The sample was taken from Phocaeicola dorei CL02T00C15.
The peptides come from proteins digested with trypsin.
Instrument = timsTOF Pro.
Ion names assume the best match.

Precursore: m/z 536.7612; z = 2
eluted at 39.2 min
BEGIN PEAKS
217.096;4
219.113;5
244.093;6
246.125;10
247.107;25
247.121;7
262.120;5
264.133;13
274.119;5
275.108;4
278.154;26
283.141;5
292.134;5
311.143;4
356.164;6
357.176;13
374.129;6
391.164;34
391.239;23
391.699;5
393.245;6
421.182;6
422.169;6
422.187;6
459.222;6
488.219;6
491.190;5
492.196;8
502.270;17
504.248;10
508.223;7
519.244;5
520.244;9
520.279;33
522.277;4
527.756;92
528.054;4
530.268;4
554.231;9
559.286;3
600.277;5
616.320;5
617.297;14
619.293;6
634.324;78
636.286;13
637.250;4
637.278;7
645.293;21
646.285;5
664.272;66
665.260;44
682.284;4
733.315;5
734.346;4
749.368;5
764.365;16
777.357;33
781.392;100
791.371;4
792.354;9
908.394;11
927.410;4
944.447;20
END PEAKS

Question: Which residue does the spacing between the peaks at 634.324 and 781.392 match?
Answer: The distance between the peaks is 147.068, which fits the residue mass of phenylalanine (F), 147.068.

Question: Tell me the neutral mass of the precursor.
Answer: Multiplying (m/z − 1.00728) by 2 gives a neutral mass of 1071.508 Da.

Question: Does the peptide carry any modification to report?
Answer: No.

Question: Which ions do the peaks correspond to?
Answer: 278.154 = y2, 391.239 = y3, 520.279 = y4, 634.324 = y5, 781.392 = y6, 944.447 = y7, 292.134 = b2, 682.284 = b5, 502.270 = y4-H2O, 616.320 = y5-H2O, 617.297 = y5-NH3, 764.365 = y6-NH3, 274.119 = b2-H2O, 421.182 = b3-H2O, 422.169 = b3-NH3, 664.272 = b5-H2O, 665.260 = b5-NH3, 777.357 = b6-H2O, 908.394 = b7-H2O, 264.133 = a2, 527.756 = precursor-H2O^2+, 244.093 = int NE, 262.120 = int FN, 357.176 = int NEL, 391.164 = int FNE, 488.219 = int NELM, 504.248 = int FNEL

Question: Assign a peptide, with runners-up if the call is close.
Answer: QYFNELMK 0.99

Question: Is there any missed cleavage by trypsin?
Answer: Zero missed sites.

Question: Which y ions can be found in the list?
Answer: y2, y3, y4, y5, y6 and y7.

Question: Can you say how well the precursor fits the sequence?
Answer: The error is +1.8 ppm, given a calculated m/z of 536.7602.

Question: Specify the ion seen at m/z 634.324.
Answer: m/z 634.324 is y5: the last 5 residues (NELMK), charge 1+.